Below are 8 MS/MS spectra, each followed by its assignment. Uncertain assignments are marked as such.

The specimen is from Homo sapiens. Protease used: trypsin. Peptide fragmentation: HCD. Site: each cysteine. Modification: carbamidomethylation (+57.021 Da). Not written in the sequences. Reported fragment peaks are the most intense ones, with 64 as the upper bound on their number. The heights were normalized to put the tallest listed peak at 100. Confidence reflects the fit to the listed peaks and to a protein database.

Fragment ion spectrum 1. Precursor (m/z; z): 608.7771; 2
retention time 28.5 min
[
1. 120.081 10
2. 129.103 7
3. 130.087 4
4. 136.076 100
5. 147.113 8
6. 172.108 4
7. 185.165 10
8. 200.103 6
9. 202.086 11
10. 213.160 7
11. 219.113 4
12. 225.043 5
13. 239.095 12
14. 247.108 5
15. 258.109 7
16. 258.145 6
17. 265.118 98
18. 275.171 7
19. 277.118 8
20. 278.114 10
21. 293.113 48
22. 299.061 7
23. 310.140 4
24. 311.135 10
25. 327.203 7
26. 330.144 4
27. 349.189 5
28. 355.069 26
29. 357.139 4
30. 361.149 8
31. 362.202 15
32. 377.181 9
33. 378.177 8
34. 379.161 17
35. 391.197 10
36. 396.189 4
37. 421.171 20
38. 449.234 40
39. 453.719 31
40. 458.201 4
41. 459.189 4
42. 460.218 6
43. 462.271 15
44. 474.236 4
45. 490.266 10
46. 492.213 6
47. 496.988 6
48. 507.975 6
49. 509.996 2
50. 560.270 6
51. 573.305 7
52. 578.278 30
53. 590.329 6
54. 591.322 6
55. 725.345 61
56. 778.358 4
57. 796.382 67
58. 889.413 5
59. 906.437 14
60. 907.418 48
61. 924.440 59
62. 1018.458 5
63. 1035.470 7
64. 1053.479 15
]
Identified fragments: y1 +K = 147.11; y2 +Q = 275.17; y3 +S = 362.20; y4 +S = 449.23; y5 +E = 578.28; y6 +F = 725.35; y7 +A = 796.38; y8 +Q = 924.44; y9 +E = 1053.48; b2 +YE = 293.11; b3 +Q = 421.17; b4 +A = 492.21; y1-H2O = 129.10; y1-NH3 = 130.09; y2-NH3 = 258.15; y5-H2O = 560.27; y8-H2O = 906.44; y8-NH3 = 907.42; y8-H2O++ = 453.72; y9-H2O = 1035.47; a2 = 265.12; internal QA-CO = 172.11; internal QA = 200.10; internal AF = 219.11; internal EQ = 258.11; internal FE = 277.12; imm F = 120.08; imm Y = 136.08
Putative IDs:
- YEQAFESSQK: 99%
Modified residues: none
Calculated monoisotopic mass: 1215.5408 Da
Intensity explained: 73%
From protein: Protein yippee-like 3 (YPEL3, P61236)
Residues the ladder does not order: none

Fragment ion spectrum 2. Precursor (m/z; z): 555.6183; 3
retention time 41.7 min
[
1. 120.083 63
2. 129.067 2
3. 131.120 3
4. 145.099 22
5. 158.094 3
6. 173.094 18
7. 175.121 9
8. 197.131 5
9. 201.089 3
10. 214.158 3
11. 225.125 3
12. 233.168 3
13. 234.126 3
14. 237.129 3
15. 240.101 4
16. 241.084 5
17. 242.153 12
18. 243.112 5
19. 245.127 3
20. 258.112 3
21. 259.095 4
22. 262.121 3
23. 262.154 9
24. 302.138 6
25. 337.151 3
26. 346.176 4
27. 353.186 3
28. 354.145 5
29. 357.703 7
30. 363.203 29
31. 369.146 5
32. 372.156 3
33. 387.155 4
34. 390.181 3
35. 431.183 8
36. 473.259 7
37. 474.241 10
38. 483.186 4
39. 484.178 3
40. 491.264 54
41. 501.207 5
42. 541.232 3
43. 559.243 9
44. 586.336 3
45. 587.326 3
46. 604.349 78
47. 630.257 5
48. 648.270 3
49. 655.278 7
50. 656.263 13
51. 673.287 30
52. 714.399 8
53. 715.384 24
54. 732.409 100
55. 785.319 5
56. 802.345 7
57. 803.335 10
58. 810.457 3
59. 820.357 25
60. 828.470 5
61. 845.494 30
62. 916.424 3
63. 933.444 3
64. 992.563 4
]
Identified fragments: y1 +R = 175.12; y2 +S = 262.15; y3 +T = 363.20; y4 +Q = 491.26; y5 +L = 604.35; y6 +Q = 732.41; y7 +L = 845.49; y8 +F = 992.56; b2 +TA = 173.09; b3 +E = 302.14; b4 +E = 431.18; b5 +Q = 559.24; b6 +N = 673.29; b7 +F = 820.36; b8 +L = 933.44; y1-NH3 = 158.09; y2-NH3 = 245.13; y3-NH3 = 346.18; y4-NH3 = 474.24; y4-H2O++ = 237.13; y5-H2O = 586.34; y5-NH3 = 587.33; y6-H2O = 714.40; y6-NH3 = 715.38; y6-H2O++ = 357.70; y7-NH3 = 828.47; b5-H2O = 541.23; b6-H2O = 655.28; b6-NH3 = 656.26; b7-H2O = 802.35; b7-NH3 = 803.34; b8-NH3 = 916.42; a2 = 145.10; internal AE = 201.09; internal LQ-CO = 214.16; internal NF-CO = 234.13; internal EQ-H2O = 240.10; internal EE-H2O = 241.08; internal LQ = 242.15; internal QN = 243.11; internal EQ = 258.11; internal EE = 259.10; internal NF = 262.12; internal EQN-H2O = 354.15; internal EEQ-H2O = 369.15; internal EQN = 372.16; internal EEQ = 387.16; internal QNF = 390.18; imm F = 120.08
Putative IDs:
- TAEEQNFLQLQTSR: 99%
Modified residues: none
Calculated monoisotopic mass: 1663.8166 Da
Intensity explained: 92%
From protein: C-type lectin domain family 4 member M (CLEC4M, Q9H2X3)
Residues the ladder does not order: T1-A2

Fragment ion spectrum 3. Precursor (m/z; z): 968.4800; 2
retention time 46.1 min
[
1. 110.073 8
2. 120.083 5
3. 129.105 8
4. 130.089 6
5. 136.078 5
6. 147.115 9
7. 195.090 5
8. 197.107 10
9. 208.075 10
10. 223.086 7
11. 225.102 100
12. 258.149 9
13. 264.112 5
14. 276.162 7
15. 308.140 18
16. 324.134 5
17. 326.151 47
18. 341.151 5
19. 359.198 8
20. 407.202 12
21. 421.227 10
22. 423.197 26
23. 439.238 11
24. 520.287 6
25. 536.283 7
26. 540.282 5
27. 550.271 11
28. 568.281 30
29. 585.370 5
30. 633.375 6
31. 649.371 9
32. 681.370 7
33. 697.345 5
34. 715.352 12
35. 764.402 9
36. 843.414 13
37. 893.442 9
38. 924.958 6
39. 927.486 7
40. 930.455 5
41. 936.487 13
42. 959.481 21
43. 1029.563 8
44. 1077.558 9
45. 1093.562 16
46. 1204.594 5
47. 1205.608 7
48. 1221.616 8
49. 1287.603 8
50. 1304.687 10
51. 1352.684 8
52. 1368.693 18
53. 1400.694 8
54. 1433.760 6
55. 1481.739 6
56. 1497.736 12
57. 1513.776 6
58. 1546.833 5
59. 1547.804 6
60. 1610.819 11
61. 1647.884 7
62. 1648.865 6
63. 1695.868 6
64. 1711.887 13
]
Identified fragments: y1 +K = 147.12; y2 +E = 276.16; y3 +M[Oxidation] = 423.20; y4 +I = 536.28; y5 +L = 649.37; y6 +D = 764.40; y7 +E = 893.44; y9 +SL = 1093.56; y10 +Q = 1221.62; y11 +F = 1368.69; y12 +E = 1497.74; y13 +L = 1610.82; y14 +T = 1711.89; b2 +SH = 225.10; b3 +T = 326.15; b4 +L = 439.24; b5 +E = 568.28; b6 +F = 715.35; b7 +Q = 843.41; b11 = 1287.60; b12 +L = 1400.69; b13 +I = 1513.78; y1-H2O = 129.11; y1-NH3 = 130.09; y2-H2O = 258.15; y3-CH4SO = 359.20; y5-CH4SO = 585.37; y9-CH4SO = 1029.56; y10-NH3 = 1204.59; y11-CH4SO = 1304.69; y13-CH4SO = 1546.83; b3-H2O = 308.14; b4-H2O = 421.23; b5-H2O = 550.27; b6-H2O = 697.35; a2 = 197.11; a5 = 540.28; parent-CH4SO++ = 936.49; parent-H2O++ = 959.48; imm H = 110.07; imm F = 120.08; y10-NH3 iso1 = 1205.61
Putative IDs:
- SHTLEFQSLEDLIM[Oxidation]EK: 99%
Modified residues: oxidation on M14
Calculated monoisotopic mass: 1934.9295 Da
Intensity explained: 80%
From protein: Protein LRATD2 (LRATD2, Q96KN1)
Residues the ladder does not order: S1-H2, S8-L9

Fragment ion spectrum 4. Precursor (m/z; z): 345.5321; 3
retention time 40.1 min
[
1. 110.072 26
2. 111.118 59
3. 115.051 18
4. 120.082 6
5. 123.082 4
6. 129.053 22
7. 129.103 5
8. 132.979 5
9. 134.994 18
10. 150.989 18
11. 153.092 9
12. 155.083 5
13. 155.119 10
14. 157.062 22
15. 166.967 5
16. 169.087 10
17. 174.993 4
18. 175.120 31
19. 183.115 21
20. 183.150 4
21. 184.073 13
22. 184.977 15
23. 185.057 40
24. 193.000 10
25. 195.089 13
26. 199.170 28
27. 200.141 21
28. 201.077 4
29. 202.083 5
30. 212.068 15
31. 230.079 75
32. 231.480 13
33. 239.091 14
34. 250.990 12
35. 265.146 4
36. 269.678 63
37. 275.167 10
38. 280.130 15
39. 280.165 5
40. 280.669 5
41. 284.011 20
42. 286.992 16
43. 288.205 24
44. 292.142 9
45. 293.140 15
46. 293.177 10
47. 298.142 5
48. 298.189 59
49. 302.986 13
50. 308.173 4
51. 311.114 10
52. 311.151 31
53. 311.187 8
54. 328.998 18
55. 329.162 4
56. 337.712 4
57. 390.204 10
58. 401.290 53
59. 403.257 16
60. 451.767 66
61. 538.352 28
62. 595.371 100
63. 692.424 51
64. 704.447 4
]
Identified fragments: y1 +R = 175.12; y2 +L = 288.21; y3 +L = 401.29; y4 +H = 538.35; y4++ = 269.68; y5 +G = 595.37; y5++ = 298.19; y6 +P = 692.42; y6+++ = 231.48; y7++ +L = 403.26; b2 +N[Deamidated]N = 230.08; y8-NH3++ = 451.77; b2-H2O = 212.07; a2 = 202.08; internal PG = 155.08; internal GH = 195.09; internal PGH = 292.14; internal GHL = 308.17; imm H = 110.07
Putative IDs:
- N[Deamidated]NLPGHLLR: 55%
- NN[Deamidated]LPGHLLR: 45%
From protein: Nuclear pore complex protein Nup107 (NUP107, P57740)

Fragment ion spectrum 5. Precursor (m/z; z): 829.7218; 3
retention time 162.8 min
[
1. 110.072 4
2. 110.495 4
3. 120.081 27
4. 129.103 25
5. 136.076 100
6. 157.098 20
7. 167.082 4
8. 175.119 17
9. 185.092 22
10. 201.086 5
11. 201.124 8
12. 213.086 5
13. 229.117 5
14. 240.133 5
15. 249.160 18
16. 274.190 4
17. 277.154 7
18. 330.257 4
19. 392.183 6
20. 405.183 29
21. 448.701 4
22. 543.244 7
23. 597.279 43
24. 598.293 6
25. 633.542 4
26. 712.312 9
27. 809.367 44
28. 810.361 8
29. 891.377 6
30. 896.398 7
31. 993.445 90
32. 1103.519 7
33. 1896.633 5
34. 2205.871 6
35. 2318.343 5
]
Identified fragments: y1 +R = 175.12; y2 +V = 274.19; y4 +YC = 597.28; y5 +D = 712.31; y6 +P = 809.37; y6++ = 405.18; y7 +S = 896.40; y7++ = 448.70; y8 +P = 993.45; b8 = 891.38; b10 +LV = 1103.52; internal SP-CO = 157.10; internal SP-H2O = 167.08; internal SP = 185.09; internal DL-CO = 201.12; internal DP = 213.09; internal DL = 229.12; internal YI-CO = 249.16; internal YI = 277.15; internal YID = 392.18; internal PTTQD = 543.24; imm F = 120.08; imm Y = 136.08
Putative IDs:
- FNSPTTQDLVYIDPSPDYCVR: 90%
Modified residues: only the fixed ones
Calculated monoisotopic mass: 2486.1424 Da
Intensity explained: 86%
From protein: Protein Wnt-5a (WNT5A, P41221)
Residues the ladder does not order: F1-D8, L9-V10, Y11-D13, Y18-C19

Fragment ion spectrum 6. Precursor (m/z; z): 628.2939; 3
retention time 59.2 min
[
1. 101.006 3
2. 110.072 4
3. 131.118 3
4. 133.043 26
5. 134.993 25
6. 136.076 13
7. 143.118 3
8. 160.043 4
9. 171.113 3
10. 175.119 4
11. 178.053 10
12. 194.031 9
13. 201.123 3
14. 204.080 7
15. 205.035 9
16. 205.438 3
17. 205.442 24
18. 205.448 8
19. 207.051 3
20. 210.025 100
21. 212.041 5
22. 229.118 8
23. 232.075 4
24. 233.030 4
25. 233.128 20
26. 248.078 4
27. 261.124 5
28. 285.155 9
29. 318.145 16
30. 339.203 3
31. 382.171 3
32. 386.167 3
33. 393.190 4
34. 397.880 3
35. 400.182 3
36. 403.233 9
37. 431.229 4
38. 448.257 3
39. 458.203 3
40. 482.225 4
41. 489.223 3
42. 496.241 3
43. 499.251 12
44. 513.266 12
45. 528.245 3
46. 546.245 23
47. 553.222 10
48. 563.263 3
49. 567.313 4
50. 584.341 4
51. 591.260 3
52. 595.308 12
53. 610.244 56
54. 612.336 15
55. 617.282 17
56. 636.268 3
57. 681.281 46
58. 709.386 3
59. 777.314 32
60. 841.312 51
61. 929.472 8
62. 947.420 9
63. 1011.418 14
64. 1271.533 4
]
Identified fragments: y1 +R = 175.12; y3 +M[Oxidation]A = 393.19; y4 +C = 553.22; y5 +G = 610.24; y6 +A = 681.28; y7 +C = 841.31; y9 +GL = 1011.42; y11 +PY = 1271.53; y11++ = 636.27; b2 +LD = 229.12; b5 +VNG = 499.25; b6 +L = 612.34; b7 +P = 709.39; b9 +YG = 929.47; y4-CH4SO = 489.22; y5-CH4SO = 546.25; y6-CH4SO = 617.28; y7-CH4SO = 777.31; y9-CH4SO = 947.42; b5-NH3 = 482.23; b6-NH3 = 595.31; a2 = 201.12; a6 = 584.34; internal NGL = 285.16; internal PYG = 318.15; internal DVNG = 386.17; internal GLPY = 431.23; internal PYGLC = 591.26; imm C(cam) = 133.04; imm Y = 136.08
Putative IDs:
- LDVNGLPYGLCAGCM[Oxidation]AR: 99%
Modified residues: oxidation on M15
Calculated monoisotopic mass: 1881.8536 Da
Intensity explained: 58%
From protein: Zinc finger protein 423 (ZNF423, Q2M1K9)
Residues the ladder does not order: L1-D2, V3-G5, M15-A16

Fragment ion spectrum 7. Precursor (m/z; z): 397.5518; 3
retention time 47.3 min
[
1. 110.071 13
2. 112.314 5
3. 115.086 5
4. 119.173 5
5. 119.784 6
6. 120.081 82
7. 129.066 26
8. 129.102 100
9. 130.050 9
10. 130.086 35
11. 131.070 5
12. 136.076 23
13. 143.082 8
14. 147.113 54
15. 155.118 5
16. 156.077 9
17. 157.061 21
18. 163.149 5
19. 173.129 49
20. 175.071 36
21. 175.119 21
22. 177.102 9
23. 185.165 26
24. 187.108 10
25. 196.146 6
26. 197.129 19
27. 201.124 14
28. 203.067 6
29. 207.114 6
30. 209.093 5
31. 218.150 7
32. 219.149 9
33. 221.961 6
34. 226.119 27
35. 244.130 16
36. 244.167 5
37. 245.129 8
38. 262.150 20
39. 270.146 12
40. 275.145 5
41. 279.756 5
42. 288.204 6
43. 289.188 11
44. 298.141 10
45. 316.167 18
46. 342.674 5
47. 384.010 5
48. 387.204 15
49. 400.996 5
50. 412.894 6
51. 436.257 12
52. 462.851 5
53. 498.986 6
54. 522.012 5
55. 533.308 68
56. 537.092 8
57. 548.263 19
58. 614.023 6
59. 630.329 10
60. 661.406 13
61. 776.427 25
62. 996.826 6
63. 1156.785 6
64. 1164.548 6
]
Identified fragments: y1 +K = 147.11; y2 +A = 218.15; y3 +A = 289.19; y4 +F = 436.26; y5 +P = 533.31; y6 +K = 661.41; y7 +D = 776.43; b2 +N[Deamidated]S = 203.07; y1-H2O = 129.10; y1-NH3 = 130.09; y2-NH3 = 201.12; b3-H2O = 298.14; a2 = 175.07; internal PFA = 316.17; internal PFAA = 387.20; imm F = 120.08
Putative IDs:
- N[Deamidated]SLVDKPFAAK: 99%
Modified residues: deamidation on N1
Calculated monoisotopic mass: 1189.6343 Da
Intensity explained: 50%
From protein: Four and a half LIM domains protein 2 (FHL2, Q14192)
Residues the ladder does not order: N1-S2, L3-V4

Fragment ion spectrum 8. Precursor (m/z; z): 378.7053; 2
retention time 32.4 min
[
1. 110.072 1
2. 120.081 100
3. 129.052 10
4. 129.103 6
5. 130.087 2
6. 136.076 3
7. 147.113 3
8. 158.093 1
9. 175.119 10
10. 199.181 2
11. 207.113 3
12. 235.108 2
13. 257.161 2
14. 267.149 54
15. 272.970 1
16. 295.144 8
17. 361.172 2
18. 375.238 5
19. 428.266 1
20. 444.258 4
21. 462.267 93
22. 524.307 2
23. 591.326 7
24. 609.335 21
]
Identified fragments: y1 +R = 175.12; y3 +TV = 375.24; y4 +S = 462.27; y5 +F = 609.34; b2 +FF = 295.14; y1-NH3 = 158.09; y2-NH3 = 257.16; y4-H2O = 444.26; y5-H2O = 591.33; a2 = 267.15; internal FS-CO = 207.11; internal FS = 235.11; imm F = 120.08
Putative IDs:
- FFSTVR: 95%
Modified residues: none
Calculated monoisotopic mass: 755.3966 Da
Intensity explained: 91%
From protein: (E3-independent) E2 ubiquitin-conjugating enzyme (UBE2O, Q9C0C9)
Residues the ladder does not order: T4-V5